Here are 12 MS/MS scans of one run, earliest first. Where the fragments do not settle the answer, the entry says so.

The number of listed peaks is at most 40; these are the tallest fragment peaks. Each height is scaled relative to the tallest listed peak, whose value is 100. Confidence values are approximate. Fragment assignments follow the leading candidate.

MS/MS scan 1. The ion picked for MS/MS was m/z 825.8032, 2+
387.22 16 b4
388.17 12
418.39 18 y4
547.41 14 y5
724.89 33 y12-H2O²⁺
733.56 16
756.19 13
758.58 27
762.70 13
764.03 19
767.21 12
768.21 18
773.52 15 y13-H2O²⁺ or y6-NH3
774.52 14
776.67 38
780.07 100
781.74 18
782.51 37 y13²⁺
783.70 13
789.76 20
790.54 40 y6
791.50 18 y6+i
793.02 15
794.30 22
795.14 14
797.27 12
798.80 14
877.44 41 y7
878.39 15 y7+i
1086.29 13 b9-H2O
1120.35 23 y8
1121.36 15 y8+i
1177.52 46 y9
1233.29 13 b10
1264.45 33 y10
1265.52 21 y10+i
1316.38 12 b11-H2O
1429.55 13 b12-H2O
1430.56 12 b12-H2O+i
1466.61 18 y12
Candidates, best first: {"SPSDSGY[Phospho]SY[Phospho]ETIGK": 0.99}
PTMs: phosphorylation on Y7 and phosphorylation on Y9 | Chemical formula: C64H97N15O32P2 | Calculated monoisotopic mass: 1649.5899 Da | Intensity explained: 53% | Taxon: Homo sapiens

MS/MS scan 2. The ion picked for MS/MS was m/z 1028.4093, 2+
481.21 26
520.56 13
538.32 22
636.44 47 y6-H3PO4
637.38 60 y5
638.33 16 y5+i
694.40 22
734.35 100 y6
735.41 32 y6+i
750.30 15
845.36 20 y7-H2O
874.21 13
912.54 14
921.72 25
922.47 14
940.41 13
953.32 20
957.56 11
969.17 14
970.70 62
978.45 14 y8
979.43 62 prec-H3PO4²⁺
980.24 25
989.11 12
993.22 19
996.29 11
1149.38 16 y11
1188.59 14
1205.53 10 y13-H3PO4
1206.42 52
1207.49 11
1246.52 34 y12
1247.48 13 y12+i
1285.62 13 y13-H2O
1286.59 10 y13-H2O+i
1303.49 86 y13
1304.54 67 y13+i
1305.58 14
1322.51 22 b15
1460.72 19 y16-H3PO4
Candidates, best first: {"S[Phospho]SEGGVGVGPGGGDEPPTS[Phospho]PR": 0.45, "SS[Phospho]EGGVGVGPGGGDEPPTS[Phospho]PR": 0.30, "S[Phospho]SEGGVGVGPGGGDEPPT[Phospho]SPR": 0.05}
Taxon: Homo sapiens

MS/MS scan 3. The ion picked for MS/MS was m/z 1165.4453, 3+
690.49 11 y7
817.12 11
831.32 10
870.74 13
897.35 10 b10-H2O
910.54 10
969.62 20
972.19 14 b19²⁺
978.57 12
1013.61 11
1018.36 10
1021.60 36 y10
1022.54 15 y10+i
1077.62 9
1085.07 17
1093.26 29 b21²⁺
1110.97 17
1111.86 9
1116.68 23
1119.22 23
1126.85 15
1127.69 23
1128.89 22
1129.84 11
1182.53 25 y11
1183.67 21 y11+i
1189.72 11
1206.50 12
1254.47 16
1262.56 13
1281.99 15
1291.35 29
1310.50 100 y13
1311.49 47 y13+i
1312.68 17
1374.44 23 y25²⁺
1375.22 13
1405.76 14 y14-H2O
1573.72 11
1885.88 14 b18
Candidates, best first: {"EGGGDSSASS[+79.9663]PTEEEQEQGEIGAC[+58.0055]SDEGTAQEGK": 0.30, "EGGGDSS[+79.9663]ASSPTEEEQEQGEIGAC[+58.0055]SDEGTAQEGK": 0.10, "EGGGDS[+79.9663]SASSPTEEEQEQGEIGAC[+58.0055]SDEGTAQEGK": 0.10, "EGGGDSSAS[+79.9663]SPTEEEQEQGEIGAC[+58.0055]SDEGTAQEGK": 0.05}

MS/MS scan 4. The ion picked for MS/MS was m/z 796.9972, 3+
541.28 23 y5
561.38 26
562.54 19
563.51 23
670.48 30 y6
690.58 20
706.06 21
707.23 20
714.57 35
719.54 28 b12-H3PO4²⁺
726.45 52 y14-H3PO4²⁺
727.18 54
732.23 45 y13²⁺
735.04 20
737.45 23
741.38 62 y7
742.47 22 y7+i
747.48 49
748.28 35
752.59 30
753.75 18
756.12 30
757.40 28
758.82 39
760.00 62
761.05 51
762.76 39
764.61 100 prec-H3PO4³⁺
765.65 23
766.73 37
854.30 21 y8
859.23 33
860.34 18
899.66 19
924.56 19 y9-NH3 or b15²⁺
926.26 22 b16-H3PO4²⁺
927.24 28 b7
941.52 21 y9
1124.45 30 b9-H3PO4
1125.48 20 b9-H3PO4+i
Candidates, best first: {"AFC[+58.0055]S[+79.9663]HRSNT[+79.9663]PESIAETPPAR": 0.40, "AFC[+58.0055]S[+79.9663]HRS[+79.9663]NTPESIAETPPAR": 0.35, "AFC[+58.0055]SHRS[+79.9663]NT[+79.9663]PESIAETPPAR": 0.15}
Taxon: Homo sapiens

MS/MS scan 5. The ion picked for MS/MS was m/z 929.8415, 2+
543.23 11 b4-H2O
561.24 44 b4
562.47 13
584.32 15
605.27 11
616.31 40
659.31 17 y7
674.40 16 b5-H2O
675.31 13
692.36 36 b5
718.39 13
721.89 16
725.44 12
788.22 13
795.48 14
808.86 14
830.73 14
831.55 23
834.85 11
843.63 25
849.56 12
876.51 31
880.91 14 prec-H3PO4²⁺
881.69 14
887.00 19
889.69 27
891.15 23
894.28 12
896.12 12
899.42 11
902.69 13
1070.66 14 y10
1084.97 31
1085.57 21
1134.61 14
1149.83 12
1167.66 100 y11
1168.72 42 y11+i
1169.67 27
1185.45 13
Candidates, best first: {"SDDY[Phospho]MPM[Oxidation]S[Phospho]PASVSAPK": 0.75, "SDDY[Phospho]MPM[Oxidation]SPASVS[Phospho]APK": 0.05}

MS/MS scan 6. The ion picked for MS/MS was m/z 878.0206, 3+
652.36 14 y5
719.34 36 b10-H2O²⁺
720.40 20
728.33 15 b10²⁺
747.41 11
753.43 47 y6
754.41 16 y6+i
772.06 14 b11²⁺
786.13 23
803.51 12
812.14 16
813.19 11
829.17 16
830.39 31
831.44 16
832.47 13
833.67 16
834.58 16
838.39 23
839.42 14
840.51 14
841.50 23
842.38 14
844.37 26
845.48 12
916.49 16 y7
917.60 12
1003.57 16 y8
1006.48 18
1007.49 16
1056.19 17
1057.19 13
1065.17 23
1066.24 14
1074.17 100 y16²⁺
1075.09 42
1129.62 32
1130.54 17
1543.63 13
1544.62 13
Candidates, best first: {"DLEQPTY[Phospho]RY[Phospho]ESSSYTDQFSR": 0.25, "DLEQPT[Phospho]Y[Phospho]RYESSSYTDQFSR": 0.20, "DLEQPTYRY[Phospho]ES[Phospho]SSYTDQFSR": 0.10, "DLEQPTYRY[Phospho]ESS[Phospho]SYTDQFSR": 0.05}

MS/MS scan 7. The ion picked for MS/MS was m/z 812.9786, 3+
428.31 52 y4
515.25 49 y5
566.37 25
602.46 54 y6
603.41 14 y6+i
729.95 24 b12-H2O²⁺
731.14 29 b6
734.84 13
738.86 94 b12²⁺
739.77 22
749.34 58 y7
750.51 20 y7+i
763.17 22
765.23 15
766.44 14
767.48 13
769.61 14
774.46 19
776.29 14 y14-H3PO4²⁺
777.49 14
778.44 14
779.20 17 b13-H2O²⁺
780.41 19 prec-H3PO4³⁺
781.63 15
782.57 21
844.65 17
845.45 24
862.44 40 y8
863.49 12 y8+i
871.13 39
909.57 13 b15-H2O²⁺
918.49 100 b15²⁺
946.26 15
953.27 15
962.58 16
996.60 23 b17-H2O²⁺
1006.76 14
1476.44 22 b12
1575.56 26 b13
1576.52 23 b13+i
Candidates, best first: {"APY[+79.9663]TC[+58.0055]GGDS[+79.9663]DQYVLM[+15.9949]SSPVGR": 0.35, "APY[+79.9663]TC[+58.0055]GGDSDQY[+79.9663]VLM[+15.9949]SSPVGR": 0.35, "APYT[+79.9663]C[+58.0055]GGDS[+79.9663]DQYVLM[+15.9949]SSPVGR": 0.05}

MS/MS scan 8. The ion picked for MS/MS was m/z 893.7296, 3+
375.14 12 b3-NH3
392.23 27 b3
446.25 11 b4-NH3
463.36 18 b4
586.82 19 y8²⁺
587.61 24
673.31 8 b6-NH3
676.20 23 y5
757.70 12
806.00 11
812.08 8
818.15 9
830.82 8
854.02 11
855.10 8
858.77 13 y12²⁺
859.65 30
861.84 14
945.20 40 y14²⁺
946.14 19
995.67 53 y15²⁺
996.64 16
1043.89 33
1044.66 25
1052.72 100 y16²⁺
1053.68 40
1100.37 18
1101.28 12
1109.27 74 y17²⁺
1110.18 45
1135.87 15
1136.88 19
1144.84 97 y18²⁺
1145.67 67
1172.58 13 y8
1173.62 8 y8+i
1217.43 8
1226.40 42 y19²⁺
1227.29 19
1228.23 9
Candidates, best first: {"NNYALNTTATY[Phospho]AEPY[Phospho]RPIQYR": 0.70, "NNYALNTTATY[Phospho]AEPYRPIQY[Phospho]R": 0.20}
Taxon: Homo sapiens

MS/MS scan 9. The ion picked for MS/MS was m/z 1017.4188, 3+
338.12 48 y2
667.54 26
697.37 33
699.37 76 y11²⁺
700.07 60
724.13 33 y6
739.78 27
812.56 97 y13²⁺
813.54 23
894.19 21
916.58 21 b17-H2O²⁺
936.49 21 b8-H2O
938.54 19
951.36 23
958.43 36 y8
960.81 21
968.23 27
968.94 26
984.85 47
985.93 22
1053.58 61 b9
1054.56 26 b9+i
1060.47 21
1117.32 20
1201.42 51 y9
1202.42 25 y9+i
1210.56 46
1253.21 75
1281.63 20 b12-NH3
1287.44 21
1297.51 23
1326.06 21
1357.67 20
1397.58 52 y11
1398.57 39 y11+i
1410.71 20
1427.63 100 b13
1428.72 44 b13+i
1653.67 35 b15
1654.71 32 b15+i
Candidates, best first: {"AELSY[Phospho]RGPVSGTEPEPVY[Phospho]SM[Oxidation]EAADYR": 0.75, "AELS[Phospho]YRGPVSGTEPEPVY[Phospho]SM[Oxidation]EAADYR": 0.10}

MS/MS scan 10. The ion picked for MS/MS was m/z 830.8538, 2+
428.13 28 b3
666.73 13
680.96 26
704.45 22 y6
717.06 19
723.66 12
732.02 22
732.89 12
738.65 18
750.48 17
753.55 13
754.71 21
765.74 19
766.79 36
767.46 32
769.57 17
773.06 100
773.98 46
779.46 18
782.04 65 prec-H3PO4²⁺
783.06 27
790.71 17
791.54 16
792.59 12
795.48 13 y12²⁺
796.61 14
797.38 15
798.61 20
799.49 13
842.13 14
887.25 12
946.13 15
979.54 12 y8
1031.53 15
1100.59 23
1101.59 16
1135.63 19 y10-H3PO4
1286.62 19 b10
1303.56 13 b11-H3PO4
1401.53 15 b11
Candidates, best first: {"AIY[Phospho]SS[Phospho]FKDDVDLK": 0.70, "AIY[Phospho]S[Phospho]SFKDDVDLK": 0.25}
Taxon: Homo sapiens

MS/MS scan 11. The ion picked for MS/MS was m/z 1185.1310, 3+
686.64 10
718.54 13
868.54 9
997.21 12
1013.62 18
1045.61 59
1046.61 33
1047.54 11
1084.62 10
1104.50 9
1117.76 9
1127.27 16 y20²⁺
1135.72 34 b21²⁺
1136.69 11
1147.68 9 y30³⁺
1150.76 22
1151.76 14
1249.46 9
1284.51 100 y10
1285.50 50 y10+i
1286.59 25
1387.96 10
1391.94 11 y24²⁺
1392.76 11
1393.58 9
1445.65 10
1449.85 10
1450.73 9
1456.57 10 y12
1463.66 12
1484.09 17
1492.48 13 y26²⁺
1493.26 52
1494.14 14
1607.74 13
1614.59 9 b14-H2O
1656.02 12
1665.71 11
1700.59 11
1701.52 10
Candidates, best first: {"LLDDISNGY[Phospho]DDSEDGGHTLGDPSY[Phospho]SYETTEK": 0.20, "LLDDISNGY[Phospho]DDSEDGGHTLGDPSYSY[Phospho]ETTEK": 0.15}

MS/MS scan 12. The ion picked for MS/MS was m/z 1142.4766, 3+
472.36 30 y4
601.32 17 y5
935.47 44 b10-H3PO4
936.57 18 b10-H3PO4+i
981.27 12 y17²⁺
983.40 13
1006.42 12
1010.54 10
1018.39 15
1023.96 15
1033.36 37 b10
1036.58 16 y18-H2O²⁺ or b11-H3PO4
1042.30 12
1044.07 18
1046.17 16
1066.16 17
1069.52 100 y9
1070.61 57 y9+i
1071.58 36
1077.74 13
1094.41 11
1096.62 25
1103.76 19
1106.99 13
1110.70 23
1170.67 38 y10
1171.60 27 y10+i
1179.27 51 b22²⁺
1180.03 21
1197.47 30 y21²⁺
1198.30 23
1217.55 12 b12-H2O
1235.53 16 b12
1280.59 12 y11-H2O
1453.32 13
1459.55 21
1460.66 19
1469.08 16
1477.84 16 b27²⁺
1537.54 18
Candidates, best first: {"GPAES[+79.9663]PDEGITTTEGEGEC[+58.0055]EQTPEELEPVEK": 0.85}
Taxon: Homo sapiens

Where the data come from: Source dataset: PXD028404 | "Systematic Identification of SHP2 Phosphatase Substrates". organism=Homo sapiens. The study identifies direct substrates of the tyrosine phosphatase SHP2 (PTPN11) by combining three phosphoproteomic experiments in SHP2-knockout HEK293 cells re-expressing wild-type or substrate-trapping (C459S/D425A) SHP2 after EGF stimulation. The experiments are pull-down of the trapping mutant complex, global phosphotyrosine profiling, and an in vitro dephosphorylation assay of vanadate-released trapped substrates. DOK1 pull-downs were used for validation. EGF-stimulated HEK293 cells; tryptic digestion; phosphopeptides enriched by PolyMAC after immunoprecipitation, or by PT66 pY antibody plus PolyMAC for global analysis; LC-MS/MS on LTQ Orbitrap Velos; Proteome Discoverer 2.2. Experimental condition: strain: HEK293 SHP2 knockout; material: cells; genotype: SHP2 C459S/D425A substrate-trapping mutant; treatment: EGF; extract: SHP2 substrate-trap immunoprecipitation, PolyMAC phosphopeptide enrichment. The protease used was trypsin. Data were collected with CID fragmentation on LTQ Orbitrap Velos. Expect fragment mass errors of up to 0.5 m/z.